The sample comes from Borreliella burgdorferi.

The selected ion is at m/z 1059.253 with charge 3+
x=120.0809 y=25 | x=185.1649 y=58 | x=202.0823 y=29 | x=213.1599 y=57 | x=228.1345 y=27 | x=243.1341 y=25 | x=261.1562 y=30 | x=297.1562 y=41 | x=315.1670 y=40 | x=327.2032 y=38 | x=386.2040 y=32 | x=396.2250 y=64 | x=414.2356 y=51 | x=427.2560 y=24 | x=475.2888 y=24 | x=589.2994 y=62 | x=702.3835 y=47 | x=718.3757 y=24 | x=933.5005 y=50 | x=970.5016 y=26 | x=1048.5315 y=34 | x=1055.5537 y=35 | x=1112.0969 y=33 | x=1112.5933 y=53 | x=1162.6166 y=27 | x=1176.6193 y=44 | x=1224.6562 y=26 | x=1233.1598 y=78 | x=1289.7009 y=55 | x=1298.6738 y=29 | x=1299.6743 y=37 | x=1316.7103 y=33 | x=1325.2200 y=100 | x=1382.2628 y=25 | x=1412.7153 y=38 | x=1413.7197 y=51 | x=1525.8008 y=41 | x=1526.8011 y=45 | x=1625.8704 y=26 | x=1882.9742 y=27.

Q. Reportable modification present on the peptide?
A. Yes, modified as follows: deamidation on N17.

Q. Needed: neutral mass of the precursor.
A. 3174.737 Da. Working: subtract the proton mass 1.00728 from the m/z, then multiply by 3.

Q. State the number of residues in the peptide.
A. A total of 28 residues.

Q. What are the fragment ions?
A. y2 261.1562 | y4 475.2888 | y6 718.3757 | y8 933.5005 | y9 1048.5315 | y11 1298.6738 | y12 1413.7197 | y13 1526.8011 | y14 1625.8704 | y16 1882.9742 | y18++ 1055.5537 | y19++ 1112.0969 | y20++ 1176.6193 | y21++ 1233.1598 | y22++ 1289.7009 | y23++ 1325.2200 | b2 213.1599 | b3 327.2032 | b4 414.2356 | y21-NH3++ 1224.6562 | y23-NH3++ 1316.7103 | b4-H2O 396.2250 | a2 185.1649 | internal NS 202.0823 | internal LN 228.1345 | internal LE 243.1341 | internal LNS-H2O 297.1562 | internal LNS 315.1670 | internal NSIA 386.2040 | internal AILE 427.2560 | y19++ isotope 1112.5933 | y11 isotope 1299.6743

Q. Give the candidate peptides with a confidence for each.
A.
* VLNSIAILELNIEQVIN[Deamidated]HLDSKNETLNK (good)

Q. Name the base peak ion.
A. What appears at m/z 1325.2200 is y23++, namely the last 23 residues (AILELNIEQVINHLDSKNETLNK), charge 2+.

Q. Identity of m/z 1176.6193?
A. The peak at m/z 1176.6193 is y20++: the last 20 residues (ELNIEQVINHLDSKNETLNK), charge 2+.